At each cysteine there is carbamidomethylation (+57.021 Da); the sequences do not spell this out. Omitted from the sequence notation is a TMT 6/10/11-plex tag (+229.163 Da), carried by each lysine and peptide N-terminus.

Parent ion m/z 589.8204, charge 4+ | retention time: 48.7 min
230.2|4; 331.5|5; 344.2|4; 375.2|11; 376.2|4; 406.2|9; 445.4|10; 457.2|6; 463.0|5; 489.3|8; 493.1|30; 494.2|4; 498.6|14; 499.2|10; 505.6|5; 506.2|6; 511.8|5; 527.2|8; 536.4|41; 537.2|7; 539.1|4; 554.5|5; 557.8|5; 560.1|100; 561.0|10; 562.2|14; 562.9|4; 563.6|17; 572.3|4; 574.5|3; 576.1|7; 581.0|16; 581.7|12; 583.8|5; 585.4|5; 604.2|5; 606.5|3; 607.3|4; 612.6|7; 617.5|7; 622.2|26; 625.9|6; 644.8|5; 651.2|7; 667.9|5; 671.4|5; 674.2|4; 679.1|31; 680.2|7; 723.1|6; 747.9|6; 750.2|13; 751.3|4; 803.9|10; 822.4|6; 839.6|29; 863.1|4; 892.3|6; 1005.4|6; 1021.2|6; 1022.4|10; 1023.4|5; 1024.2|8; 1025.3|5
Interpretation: DGHLNKPICIAWSSSGR 99%
Mods: only the fixed ones
Chemical formula: C97[13C]8H168N28[15N]2O29S
Theoretical neutral mass: 2355.2523 Da
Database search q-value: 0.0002
Source protein: Deubiquitinating protein VCPIP1 (Vcpip1, Q8CDG3)
Residues: 335-351
Measured neutral mass: 2355.252 Da
Peaks accounted for: y4 at 406.2; b8 3+ at 445.4; y5 at 493.1; y5 isotope at 494.2; b9 3+ at 498.6; b10 3+ at 536.4; b3 at 539.1; b11 3+ at 560.1; b6 2+ at 562.2; b12 3+ at 622.2; y6 at 679.1; y6 isotope at 680.2; y7 at 750.2; y7 isotope at 751.3; b10 2+ at 803.9; b11 2+ at 839.6

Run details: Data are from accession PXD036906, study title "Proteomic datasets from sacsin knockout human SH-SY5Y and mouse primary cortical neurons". This sample is of Mus musculus origin. Proteins were proteolysed with trypsin. Fragment ions were generated by CID. Fragments were measured at unit resolution, so match them within 0.5 m/z.